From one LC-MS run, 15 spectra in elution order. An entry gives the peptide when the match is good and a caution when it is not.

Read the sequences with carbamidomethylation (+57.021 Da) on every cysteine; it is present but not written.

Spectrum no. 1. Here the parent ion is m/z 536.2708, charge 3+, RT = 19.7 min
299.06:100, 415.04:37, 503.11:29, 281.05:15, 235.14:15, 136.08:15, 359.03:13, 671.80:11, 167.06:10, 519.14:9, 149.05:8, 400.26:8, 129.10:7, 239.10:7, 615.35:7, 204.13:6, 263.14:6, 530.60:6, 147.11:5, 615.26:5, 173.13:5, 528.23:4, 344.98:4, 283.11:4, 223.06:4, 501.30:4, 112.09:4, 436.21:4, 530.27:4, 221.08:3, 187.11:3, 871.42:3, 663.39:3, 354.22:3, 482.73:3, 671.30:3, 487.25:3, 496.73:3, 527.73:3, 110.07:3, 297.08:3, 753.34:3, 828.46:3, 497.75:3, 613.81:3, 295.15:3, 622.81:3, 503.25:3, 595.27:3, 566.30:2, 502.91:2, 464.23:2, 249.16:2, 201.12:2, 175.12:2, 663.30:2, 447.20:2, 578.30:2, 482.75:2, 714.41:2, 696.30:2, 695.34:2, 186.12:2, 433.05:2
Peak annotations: y1 = 147.11; y2 = 204.13; y4 = 400.26; y5 = 501.30; y6 = 615.35; y7 = 714.41; y8 = 828.46; y11²⁺ = 578.30; b7²⁺ = 447.20; b8²⁺ = 496.73; y1-H2O = 129.10; y2-H2O = 186.12; y2-NH3 = 187.11; b3-H3PO4 = 354.22; b10-H2O²⁺ = 595.27; precursor-H2O³⁺ = 530.27; precursor-NH3³⁺ = 530.60; imm(R-NH3) = 112.09
Hits:
1. KRS(+79.97)PTENVNTPVGK (confidence 85%)

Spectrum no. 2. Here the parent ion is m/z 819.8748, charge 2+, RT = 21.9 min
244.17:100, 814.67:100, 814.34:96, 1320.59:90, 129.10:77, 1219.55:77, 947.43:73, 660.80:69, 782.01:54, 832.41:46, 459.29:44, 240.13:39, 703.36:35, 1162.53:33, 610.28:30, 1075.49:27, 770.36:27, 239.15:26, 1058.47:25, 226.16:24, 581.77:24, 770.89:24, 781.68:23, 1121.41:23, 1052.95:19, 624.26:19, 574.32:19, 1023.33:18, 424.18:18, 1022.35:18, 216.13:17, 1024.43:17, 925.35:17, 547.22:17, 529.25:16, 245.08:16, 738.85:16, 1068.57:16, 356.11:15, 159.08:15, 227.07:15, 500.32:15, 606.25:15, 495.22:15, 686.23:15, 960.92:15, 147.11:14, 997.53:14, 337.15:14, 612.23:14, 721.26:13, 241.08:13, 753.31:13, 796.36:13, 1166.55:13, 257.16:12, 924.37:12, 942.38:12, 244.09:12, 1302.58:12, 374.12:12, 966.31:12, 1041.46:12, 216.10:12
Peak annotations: y1 = 147.11; y4 = 500.32; y10 = 1166.55; y1-H2O = 129.10; y9-H3PO4 = 997.53; y10-H3PO4 = 1068.57; b10-H3PO4 = 1041.46; b10-H2O = 1121.41; precursor-H3PO4²⁺ = 770.89
Hits:
1. SEQQAEALDS(+79.97)PQKK (confidence 90%)

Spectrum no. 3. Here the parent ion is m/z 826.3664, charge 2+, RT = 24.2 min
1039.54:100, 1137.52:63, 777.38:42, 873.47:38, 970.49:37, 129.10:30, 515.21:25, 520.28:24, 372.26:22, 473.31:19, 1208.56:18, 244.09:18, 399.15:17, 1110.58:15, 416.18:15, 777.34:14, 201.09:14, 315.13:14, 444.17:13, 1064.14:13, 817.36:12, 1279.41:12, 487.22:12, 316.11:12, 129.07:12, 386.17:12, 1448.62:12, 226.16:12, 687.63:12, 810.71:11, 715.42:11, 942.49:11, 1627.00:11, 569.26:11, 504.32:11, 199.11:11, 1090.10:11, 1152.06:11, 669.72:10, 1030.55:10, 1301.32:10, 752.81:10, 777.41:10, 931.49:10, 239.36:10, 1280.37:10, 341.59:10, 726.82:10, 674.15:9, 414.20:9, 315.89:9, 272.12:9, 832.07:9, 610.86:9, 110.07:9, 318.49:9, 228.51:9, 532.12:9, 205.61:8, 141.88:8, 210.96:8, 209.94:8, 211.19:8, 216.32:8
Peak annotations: y3 = 372.26; y4 = 473.31; y8 = 873.47; y10 = 1137.52; y10²⁺ = 569.26; y11 = 1208.56; b2 = 201.09; b3 = 316.11; b5 = 444.17; b6 = 515.21; y1-H2O = 129.10; y9-H3PO4 = 942.49; y10-H3PO4 = 1039.54; y10-H3PO4²⁺ = 520.28; y11-H3PO4 = 1110.58; a5 = 416.18; a6 = 487.22; precursor-H3PO4²⁺ = 777.38; precursor-H2O²⁺ = 817.36; GA internal = 129.07; TP internal = 199.11; PK internal = 226.16; DGA internal = 244.09; PSS internal = 272.12; DGAA internal = 315.13
Hits:
1. AEDGAAPS(+79.97)PSSETPKK (confidence 99%)

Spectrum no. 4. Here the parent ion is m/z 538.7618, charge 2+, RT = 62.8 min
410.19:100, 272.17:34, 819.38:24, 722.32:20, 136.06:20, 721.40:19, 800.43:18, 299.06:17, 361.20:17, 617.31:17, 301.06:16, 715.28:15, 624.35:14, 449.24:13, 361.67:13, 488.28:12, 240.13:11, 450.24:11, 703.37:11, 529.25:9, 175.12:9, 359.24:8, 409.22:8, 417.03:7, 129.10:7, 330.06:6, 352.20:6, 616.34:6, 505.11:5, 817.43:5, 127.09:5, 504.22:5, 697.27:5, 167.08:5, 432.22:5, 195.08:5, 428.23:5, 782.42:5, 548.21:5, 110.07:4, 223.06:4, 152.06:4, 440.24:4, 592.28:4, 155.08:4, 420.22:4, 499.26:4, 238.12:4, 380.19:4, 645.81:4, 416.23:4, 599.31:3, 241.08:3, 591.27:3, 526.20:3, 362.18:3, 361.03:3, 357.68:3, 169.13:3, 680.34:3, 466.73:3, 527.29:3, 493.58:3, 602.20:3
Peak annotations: y1 = 175.12; y2 = 272.17; y4 = 526.20; y6 = 722.32; y6²⁺ = 361.67; y7 = 819.38; y7²⁺ = 410.19; y8²⁺ = 466.73; y4-H3PO4 = 428.23; y5-H3PO4 = 527.29; y6-H3PO4 = 624.35; y7-H3PO4 = 721.40; y7-H3PO4²⁺ = 361.20; b3-H2O = 240.13; PPVSS(+79.97) internal = 548.21
Hits:
1. GSLPPVSS(+79.97)PR (confidence 75%)
2. GSLPPVS(+79.97)SPR (confidence 20%)

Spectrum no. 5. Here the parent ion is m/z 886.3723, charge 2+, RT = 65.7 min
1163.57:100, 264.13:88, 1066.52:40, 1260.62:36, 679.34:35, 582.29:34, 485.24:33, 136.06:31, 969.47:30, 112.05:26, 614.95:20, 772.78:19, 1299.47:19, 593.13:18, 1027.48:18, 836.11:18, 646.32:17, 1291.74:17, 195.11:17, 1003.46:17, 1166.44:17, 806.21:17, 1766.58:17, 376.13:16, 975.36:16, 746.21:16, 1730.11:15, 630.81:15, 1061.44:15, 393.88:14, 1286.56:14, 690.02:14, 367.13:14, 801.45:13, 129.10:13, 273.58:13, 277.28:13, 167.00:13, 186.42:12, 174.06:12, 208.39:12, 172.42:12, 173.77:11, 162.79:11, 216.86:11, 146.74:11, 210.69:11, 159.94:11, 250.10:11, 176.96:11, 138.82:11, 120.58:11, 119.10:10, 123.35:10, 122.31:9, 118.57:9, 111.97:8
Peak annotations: y6 = 646.32; y9 = 969.47; y9²⁺ = 485.24; y10 = 1066.52; y11 = 1163.57; y11²⁺ = 582.29; y12 = 1260.62; y12²⁺ = 630.81; y13²⁺ = 679.34
Hits:
1. S(+79.97)CSPPPPPPEPTSEGR (confidence 50%)
2. SCS(+79.97)PPPPPPEPTSEGR (confidence 40%)

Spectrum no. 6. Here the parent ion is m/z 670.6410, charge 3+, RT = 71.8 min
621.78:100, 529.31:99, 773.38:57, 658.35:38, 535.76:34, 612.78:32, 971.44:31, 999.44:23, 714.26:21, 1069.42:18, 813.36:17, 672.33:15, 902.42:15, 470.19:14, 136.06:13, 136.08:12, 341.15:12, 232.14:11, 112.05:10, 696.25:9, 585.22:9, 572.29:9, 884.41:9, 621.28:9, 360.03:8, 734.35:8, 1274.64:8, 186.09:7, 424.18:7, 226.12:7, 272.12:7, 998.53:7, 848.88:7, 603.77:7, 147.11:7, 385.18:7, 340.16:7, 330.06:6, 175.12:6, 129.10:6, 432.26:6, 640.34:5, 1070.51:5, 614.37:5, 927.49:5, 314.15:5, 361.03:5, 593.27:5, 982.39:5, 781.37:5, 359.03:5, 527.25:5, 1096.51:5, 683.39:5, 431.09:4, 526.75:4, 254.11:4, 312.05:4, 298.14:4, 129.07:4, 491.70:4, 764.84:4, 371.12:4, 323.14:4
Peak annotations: y1 = 147.11; y8 = 927.49; y11 = 1274.64; y13²⁺ = 764.84; y14²⁺ = 813.36; y15²⁺ = 848.88; b2 = 129.07; b3 = 186.09; b4 = 314.15; b5 = 385.18; y1-H2O = 129.10; y12-H3PO4²⁺ = 672.33; imm(Y) = 136.08
Hits:
1. AGGQAPSS(+79.97)PSYENSLHSLK (confidence 85%)

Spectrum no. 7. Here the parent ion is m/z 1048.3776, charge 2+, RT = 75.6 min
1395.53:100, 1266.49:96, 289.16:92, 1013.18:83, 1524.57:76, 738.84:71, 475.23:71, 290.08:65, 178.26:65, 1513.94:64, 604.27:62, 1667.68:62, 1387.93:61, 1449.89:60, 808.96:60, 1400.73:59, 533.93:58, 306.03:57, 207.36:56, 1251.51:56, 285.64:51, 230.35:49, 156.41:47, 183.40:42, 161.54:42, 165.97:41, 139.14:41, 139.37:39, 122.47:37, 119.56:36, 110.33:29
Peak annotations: y3 = 289.16; y5 = 475.23; y6 = 604.27; y12-H3PO4 = 1266.49; y13-H3PO4 = 1395.53; y14-H3PO4 = 1524.57
Hits:
1. IACEEEFSDS(+79.97)DEEGEGGR (confidence 45%)
2. IACEEEFS(+79.97)DSDEEGEGGR (confidence 45%)

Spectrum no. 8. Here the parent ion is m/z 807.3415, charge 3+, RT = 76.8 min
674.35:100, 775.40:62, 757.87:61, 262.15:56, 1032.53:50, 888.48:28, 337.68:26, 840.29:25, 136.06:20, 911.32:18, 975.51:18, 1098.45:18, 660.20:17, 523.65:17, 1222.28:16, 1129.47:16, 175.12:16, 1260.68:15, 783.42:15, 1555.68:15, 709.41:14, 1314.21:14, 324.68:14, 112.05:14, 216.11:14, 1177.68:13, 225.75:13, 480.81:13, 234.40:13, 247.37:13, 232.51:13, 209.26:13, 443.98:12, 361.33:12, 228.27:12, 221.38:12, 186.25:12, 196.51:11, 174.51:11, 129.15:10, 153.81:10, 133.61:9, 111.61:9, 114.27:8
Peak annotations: y1 = 175.12; y2 = 262.15; y6 = 674.35; y6²⁺ = 337.68; y7 = 775.40; y8 = 888.48; y9 = 975.51; y10 = 1032.53; b7 = 840.29; b8 = 911.32
Hits:
1. RNS(+79.97)EGSEASCTEGSLTPSLDSR (confidence 55%)
2. RNSEGS(+79.97)EASCTEGSLTPSLDSR (confidence 35%)

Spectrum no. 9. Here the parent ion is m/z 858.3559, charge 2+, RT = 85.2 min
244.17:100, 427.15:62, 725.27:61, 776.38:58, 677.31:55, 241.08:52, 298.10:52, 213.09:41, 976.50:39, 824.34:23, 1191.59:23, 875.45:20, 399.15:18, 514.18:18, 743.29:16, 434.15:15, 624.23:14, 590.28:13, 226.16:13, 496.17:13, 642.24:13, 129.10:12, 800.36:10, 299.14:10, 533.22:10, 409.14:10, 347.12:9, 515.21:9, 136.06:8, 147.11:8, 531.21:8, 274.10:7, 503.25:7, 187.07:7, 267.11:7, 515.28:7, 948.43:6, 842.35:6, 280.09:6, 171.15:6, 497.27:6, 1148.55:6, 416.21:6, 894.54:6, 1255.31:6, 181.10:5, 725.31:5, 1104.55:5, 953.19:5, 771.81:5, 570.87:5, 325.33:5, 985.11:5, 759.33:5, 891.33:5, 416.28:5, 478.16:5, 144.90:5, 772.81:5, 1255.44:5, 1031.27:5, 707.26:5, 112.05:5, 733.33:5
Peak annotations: y1 = 147.11; y2 = 244.17; y5 = 503.25; y6 = 590.28; y7 = 677.31; y8 = 776.38; y9 = 875.45; y10 = 976.50; y11 = 1104.55; y12 = 1191.59; y1-H2O = 129.10; y2-H2O = 226.16; b2-H3PO4 = 241.08; b3-H3PO4 = 298.10; b4-H3PO4 = 427.15; b5-H3PO4 = 514.18; b6-H3PO4 = 642.24; b7-H3PO4 = 743.29; b8-H3PO4 = 842.35; EG internal = 187.07; DP internal = 213.09; GES internal = 274.10; SGSD internal = 347.12; SQTV internal = 416.21
Hits:
1. (+42.01)-S(+79.97)EGESQTVVSSGSDPK (confidence 99%)

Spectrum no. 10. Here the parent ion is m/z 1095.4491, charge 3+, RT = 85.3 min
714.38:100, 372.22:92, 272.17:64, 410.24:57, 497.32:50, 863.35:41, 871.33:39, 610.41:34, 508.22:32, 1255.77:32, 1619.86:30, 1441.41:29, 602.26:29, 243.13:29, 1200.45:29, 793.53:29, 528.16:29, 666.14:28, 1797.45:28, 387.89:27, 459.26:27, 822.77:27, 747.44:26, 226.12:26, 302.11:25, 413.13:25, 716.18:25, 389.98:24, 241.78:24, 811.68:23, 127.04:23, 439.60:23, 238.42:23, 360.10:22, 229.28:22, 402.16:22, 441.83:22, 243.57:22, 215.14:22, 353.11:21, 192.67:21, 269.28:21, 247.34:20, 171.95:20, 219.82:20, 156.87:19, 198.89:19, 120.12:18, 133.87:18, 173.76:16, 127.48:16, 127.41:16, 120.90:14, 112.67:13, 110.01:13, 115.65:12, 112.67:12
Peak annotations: y3 = 372.22; y4 = 459.26; y7 = 714.38; y16²⁺ = 863.35; b2 = 243.13; a2 = 215.14
Hits:
1. ELVGDTGSQEGDNEQPSGSET(+79.97)EEDPSASPQK (confidence 30%)
2. ELVGDTGSQEGDNEQPSGS(+79.97)ETEEDPSASPQK (confidence 20%)
3. ELVGDTGSQEGDNEQPS(+79.97)GSETEEDPSASPQK (confidence 10%)

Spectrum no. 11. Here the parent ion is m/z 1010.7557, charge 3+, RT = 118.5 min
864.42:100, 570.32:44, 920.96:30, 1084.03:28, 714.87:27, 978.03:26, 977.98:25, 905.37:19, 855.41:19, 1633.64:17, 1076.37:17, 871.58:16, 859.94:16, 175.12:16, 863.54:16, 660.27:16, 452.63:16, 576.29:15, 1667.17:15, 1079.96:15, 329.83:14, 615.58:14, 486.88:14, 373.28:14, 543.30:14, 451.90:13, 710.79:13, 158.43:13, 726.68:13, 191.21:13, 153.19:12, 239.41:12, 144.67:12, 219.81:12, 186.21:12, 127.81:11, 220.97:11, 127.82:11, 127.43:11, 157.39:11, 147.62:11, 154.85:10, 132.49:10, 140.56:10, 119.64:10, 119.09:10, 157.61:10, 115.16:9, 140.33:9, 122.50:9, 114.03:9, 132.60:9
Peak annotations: y1 = 175.12; y10²⁺ = 570.32; y13²⁺ = 714.87; y16²⁺ = 864.42; y17²⁺ = 920.96; y19²⁺ = 977.98; y21²⁺ = 1084.03; y16-H2O²⁺ = 855.41
Hits:
1. QS(+79.97)SGEQS(+79.97)PDGGLPSDSSDGQGERPLNLR (confidence 45%)
2. QSS(+79.97)GEQS(+79.97)PDGGLPSDSSDGQGERPLNLR (confidence 40%)
3. QS(+79.97)S(+79.97)GEQSPDGGLPSDSSDGQGERPLNLR (confidence 5%)

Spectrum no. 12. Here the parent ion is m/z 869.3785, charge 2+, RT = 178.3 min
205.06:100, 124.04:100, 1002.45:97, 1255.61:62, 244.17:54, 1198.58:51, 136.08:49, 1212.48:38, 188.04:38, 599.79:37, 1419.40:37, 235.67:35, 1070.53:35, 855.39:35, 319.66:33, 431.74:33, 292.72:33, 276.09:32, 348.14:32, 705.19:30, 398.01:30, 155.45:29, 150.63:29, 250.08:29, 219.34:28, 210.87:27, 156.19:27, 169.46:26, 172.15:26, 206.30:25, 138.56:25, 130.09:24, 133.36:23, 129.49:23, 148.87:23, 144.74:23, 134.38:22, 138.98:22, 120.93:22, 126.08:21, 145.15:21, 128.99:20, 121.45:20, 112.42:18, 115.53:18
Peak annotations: y2 = 244.17; y7 = 855.39; y8 = 1002.45; y10 = 1198.58; y10²⁺ = 599.79; y11 = 1255.61; b2 = 205.06; y1-NH3 = 130.09; imm(Y) = 136.08
Hits:
1. GM(+15.99)YDGPVFDLTTT(+79.97)PK (confidence 55%)
2. GM(+15.99)YDGPVFDLT(+79.97)TTPK (confidence 15%)
3. GM(+15.99)YDGPVFDLTT(+79.97)TPK (confidence 15%)

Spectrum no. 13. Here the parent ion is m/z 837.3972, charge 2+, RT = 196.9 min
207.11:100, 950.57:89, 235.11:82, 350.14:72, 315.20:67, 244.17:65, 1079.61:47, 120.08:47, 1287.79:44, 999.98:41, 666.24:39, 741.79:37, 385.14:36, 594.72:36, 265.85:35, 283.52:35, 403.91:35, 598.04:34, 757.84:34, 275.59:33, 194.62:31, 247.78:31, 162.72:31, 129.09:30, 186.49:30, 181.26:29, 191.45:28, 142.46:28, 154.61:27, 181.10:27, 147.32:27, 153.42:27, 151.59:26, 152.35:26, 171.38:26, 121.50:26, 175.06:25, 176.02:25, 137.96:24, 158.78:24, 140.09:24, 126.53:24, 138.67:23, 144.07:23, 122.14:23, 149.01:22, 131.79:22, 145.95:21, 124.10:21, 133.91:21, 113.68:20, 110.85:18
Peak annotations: y2 = 244.17; y3 = 315.20; b2 = 235.11; b3 = 350.14; y10-H3PO4 = 950.57; y11-H3PO4 = 1079.61; a2 = 207.11; imm(F) = 120.08
Hits:
1. SFDFEGSLS(+79.97)PVIAPK (confidence 75%)
2. SFDFEGS(+79.97)LSPVIAPK (confidence 15%)

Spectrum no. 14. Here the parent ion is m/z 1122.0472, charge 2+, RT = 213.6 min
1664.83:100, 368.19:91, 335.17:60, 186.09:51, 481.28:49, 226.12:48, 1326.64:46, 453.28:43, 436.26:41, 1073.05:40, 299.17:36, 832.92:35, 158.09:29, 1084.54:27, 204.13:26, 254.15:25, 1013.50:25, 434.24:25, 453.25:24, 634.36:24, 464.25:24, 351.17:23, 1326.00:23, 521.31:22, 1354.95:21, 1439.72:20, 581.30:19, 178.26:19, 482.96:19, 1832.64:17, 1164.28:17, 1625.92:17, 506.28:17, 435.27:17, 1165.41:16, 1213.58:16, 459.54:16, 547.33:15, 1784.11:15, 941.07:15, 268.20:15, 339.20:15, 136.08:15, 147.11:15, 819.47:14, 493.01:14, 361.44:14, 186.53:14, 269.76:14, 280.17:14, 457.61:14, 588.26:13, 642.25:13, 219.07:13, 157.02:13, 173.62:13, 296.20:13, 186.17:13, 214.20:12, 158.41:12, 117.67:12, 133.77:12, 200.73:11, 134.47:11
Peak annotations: y1 = 147.11; y2 = 204.13; y3 = 335.17; y4 = 434.24; y5 = 547.33; y6 = 634.36; y9 = 1013.50; y10 = 1084.54; y12 = 1326.64; y13 = 1439.72; y15 = 1664.83; y15²⁺ = 832.92; b2 = 186.09; b3 = 299.17; b4-H3PO4 = 368.19; b5-H3PO4 = 481.28; b8-H3PO4 = 819.47; a2 = 158.09; precursor-H3PO4²⁺ = 1073.05; PQ internal = 226.12; LPQ internal = 339.20; PQLN internal = 453.25; PQLNQ internal = 581.30; imm(Y) = 136.08
Hits:
1. NAIS(+79.97)LPQLNQATYDSLVMGK (confidence 99%)

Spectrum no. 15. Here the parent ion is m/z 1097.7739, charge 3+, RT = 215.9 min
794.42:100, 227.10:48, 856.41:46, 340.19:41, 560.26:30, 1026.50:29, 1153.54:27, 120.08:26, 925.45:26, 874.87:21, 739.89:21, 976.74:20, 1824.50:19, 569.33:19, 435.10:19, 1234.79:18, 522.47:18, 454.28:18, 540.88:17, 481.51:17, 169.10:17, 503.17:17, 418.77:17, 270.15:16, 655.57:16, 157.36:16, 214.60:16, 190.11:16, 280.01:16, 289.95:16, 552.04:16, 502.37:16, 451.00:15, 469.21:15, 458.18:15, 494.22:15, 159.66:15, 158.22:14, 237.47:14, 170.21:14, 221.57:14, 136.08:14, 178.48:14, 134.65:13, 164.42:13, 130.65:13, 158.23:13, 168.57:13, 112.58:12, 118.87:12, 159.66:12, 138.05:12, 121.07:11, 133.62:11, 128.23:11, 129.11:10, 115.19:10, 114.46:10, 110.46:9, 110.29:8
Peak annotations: y4 = 454.28; y7 = 794.42; y8 = 925.45; y9 = 1026.50; y13²⁺ = 739.89; imm(F) = 120.08
Hits:
1. GDM(+15.99)S(+79.97)DEDDENEFFDAPEIITMPENLGHK (confidence 60%)

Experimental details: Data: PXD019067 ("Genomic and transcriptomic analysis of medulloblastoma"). The sample is from Mus musculus. The study asks how loss of the nuclear-envelope phosphatase CTDNEP1 drives MYC-amplified medulloblastoma. Label-free phosphoproteomics compared primary cerebellar neural progenitor cells from Ctdnep1 conditional knockout mice with control mice to find candidate CTDNEP1 substrates. Experimental condition: material: cerebellar neural progenitor cells (primary culture); extract: phosphopeptides. Proteins were proteolysed with trypsin. The instrument in this experiment was LTQ Orbitrap Elite.